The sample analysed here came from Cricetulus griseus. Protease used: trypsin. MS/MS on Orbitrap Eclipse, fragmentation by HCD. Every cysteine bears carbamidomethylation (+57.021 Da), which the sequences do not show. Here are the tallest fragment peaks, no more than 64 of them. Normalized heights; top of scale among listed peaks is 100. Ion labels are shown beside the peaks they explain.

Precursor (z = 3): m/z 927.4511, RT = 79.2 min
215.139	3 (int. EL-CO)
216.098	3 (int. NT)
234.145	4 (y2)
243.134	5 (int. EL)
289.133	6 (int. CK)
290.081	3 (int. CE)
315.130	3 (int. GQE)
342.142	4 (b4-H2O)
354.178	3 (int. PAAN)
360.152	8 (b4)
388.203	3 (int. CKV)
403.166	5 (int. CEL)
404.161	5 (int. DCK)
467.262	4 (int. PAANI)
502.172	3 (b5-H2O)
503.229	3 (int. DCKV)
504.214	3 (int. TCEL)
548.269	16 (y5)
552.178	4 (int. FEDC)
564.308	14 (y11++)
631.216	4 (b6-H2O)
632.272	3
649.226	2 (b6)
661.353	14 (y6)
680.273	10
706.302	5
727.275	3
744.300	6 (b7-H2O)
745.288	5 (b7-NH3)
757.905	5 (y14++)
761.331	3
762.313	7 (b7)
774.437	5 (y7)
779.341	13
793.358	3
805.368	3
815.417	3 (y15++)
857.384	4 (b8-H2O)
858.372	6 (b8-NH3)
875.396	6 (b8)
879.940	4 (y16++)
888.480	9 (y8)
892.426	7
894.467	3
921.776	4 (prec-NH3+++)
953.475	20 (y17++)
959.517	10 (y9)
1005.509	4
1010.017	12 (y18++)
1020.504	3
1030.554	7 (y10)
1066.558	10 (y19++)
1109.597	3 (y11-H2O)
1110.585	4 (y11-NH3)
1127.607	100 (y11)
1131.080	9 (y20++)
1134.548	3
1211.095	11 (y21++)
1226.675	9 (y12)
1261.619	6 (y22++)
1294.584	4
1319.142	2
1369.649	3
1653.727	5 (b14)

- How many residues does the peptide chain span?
  Number of residues: 25.

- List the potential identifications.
  - GSNTCELIFEDCKVPAANILGQESK, secure, 99%

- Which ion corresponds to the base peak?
  At m/z 1127.607 the ion is y11, which denotes the last 11 residues (PAANILGQESK), charge 1+.

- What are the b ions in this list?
  b4, b6, b7, b8 and b14.